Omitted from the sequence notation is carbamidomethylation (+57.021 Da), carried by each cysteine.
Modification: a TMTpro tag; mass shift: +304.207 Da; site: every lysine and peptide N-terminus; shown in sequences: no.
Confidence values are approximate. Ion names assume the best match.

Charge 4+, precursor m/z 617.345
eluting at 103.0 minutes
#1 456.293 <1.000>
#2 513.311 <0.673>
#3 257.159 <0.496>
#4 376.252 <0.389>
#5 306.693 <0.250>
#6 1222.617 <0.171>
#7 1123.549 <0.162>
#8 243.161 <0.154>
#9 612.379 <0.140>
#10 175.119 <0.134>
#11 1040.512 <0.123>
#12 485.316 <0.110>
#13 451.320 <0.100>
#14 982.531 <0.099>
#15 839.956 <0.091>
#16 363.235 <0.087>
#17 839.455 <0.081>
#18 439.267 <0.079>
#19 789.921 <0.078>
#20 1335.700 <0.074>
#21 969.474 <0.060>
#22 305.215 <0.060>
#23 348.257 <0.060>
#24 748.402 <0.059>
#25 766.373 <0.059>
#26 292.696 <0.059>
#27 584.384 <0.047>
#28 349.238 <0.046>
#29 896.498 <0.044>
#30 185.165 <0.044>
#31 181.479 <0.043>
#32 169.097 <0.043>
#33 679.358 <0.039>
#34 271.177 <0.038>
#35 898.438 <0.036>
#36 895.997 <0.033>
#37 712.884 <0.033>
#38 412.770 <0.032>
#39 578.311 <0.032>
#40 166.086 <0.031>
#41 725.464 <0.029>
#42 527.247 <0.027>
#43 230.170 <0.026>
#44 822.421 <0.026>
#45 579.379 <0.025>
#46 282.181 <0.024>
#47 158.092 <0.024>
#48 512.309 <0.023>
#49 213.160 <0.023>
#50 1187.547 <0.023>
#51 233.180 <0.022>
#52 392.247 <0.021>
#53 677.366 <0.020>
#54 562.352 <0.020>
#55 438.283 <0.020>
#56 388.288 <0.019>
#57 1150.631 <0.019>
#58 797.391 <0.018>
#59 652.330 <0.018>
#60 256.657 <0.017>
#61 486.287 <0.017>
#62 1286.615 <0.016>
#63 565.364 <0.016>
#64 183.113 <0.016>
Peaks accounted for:
| m/z | ion |
|---|---|
| 175.12 | y1 +R |
| 456.29 | y4 +PAL |
| 982.53 | y9 |
| 677.37 | y12++ +TNR |
| 712.88 | y13++ +A |
| 748.40 | y14++ +A |
| 376.25 | b1 +A |
| 513.31 | b2 +H |
| 257.16 | b2++ |
| 612.38 | b3 +V |
| 306.69 | b3++ |
| 725.46 | b4 +I |
| 363.24 | b4++ |
| 412.77 | b5++ +V |
| 486.29 | b6++ +M[Oxidation] |
| 158.09 | y1-NH3 |
| 271.18 | y2-NH3 |
| 438.28 | y4-H2O |
| 439.27 | y4-NH3 |
| 839.96 | b13-NH3++ |
| 348.26 | a1 |
| 485.32 | a2 |
| 584.38 | a3 |
| 169.10 | int. PA |
| 185.17 | int. VI-CO |
| 213.16 | int. VI |
| 282.18 | int. PAL |
| 527.25 | int. PNSID |
| 305.22 | whole tag |
Proposed peptide: AHVIVM[Oxidation]AATNRPNSIDPALR, probability 0.99
PTMs: oxidation on M6
Formula: C100[13C]7H181N31[15N]2O31S
Bond coverage: 11 of 19
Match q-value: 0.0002
Source protein: Transitional endoplasmic reticulum ATPase (VCP, P55072)
Position in protein: 339-358
Species: Homo sapiens
Measured neutral mass: 2465.351 Da

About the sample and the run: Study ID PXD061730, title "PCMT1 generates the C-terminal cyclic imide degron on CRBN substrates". Organisms in this study: Homo sapiens and Mus musculus. Experimental condition: run type: fraction series; material: hippocampus; tmt channels: wild type and Crbn knockout mice (4 each); fraction: 10. Digest: trypsin. Mass spectrometer: Orbitrap Eclipse. Fragmentation method: HCD.